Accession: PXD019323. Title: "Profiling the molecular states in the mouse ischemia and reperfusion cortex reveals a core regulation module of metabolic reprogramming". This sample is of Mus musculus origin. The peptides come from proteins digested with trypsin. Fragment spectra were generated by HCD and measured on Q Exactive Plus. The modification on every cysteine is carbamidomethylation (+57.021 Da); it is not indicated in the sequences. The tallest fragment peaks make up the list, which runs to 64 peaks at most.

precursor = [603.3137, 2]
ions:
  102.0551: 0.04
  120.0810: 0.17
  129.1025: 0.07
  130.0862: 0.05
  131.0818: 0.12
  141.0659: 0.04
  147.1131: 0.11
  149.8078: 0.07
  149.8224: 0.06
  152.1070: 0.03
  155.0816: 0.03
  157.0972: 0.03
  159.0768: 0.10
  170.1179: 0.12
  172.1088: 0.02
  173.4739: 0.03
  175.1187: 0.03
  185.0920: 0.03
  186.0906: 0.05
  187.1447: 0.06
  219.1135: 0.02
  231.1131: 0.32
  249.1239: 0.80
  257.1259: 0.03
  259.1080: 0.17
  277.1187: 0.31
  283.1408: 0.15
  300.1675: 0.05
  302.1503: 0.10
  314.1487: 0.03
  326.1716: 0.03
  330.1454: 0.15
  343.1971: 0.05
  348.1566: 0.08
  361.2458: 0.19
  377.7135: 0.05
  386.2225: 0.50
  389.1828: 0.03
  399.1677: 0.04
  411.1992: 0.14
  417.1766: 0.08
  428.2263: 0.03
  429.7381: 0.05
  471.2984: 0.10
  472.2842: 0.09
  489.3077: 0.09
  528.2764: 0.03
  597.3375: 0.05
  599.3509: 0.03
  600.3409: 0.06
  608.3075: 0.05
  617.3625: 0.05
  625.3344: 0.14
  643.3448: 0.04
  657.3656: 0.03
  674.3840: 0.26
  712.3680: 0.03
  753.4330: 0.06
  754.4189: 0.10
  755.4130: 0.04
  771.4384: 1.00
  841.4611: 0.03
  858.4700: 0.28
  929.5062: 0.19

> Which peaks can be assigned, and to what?
102.0551 is a1, 120.0810 is Imm-F, 129.1025 is y1-H2O, 130.0862 is y1-NH3, 131.0818 is internal AS-CO, 141.0659 is internal AS-H2O, 147.1131 is y1, 155.0816 is internal PG, 157.0972 is internal SP-CO, 159.0768 is internal AS, 185.0920 is internal SP, 219.1135 is internal FA, 249.1239 is a2, 257.1259 is internal QQ, 259.1080 is b2-H2O, 277.1187 is b2, 283.1408 is internal PGQ, 314.1487 is internal GQQ, 330.1454 is b3-H2O, 343.1971 is internal QK(hib), 348.1566 is b3, 361.2458 is y2, 377.7135 is y6-NH3++, 386.2225 is y6++, 411.1992 is internal PGQQ, 417.1766 is b4-H2O, 429.7381 is y7++, 489.3077 is y3, 528.2764 is internal GQQK(hib), 599.3509 is y4-H2O, 600.3409 is y4-NH3, 617.3625 is y4, 625.3344 is internal PGQQK(hib), 674.3840 is y5, 771.4384 is y6, 858.4700 is y7, 929.5062 is y8

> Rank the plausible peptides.
EFASPGQQK(hib)K [strong, 90%]

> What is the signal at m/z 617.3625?
At m/z 617.3625: y4, corresponding to the last 4 residues (QQKK), charge 1+.

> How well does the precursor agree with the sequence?
The error is +3.4 ppm relative to the theoretical m/z of 603.3117.

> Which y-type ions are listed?
y1, y2, y3, y4, y5, y6, y7 and y8.